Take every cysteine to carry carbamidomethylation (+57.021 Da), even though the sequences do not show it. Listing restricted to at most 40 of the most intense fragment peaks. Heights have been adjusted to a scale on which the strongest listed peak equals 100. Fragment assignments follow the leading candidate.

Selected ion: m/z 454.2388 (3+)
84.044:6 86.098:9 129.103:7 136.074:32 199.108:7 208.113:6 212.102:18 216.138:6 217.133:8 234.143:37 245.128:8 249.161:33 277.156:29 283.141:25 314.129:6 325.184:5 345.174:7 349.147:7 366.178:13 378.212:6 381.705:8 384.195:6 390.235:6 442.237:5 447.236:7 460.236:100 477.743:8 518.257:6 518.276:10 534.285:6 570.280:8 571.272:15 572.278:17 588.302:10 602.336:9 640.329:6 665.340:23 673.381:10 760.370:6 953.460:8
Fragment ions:
460.236  y4
234.143  y2
249.161  a2
136.074  imm(Y)
277.156  b2
212.102  int(PN)
571.272  y5-NH3
588.302  y5
86.098  imm(L/I)
953.460  y9-H2O
570.280  y5-H2O
345.174  y6++
760.370  y7
390.235  b3
84.044  imm(E-H2O)
325.184  int(IPN)
Suggested sequence: YLIPNATQPESK 0.99
PTMs: none
Theoretical neutral mass: 1359.7034 Da
Precursor error: -6.5 ppm
Explained intensity: 60%
Organism: Homo sapiens
Neutral mass: 1359.695 Da

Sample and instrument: The sample was obtained from Homo sapiens. Digestion: trypsin. Mass spectrometer used: TripleTOF 5600.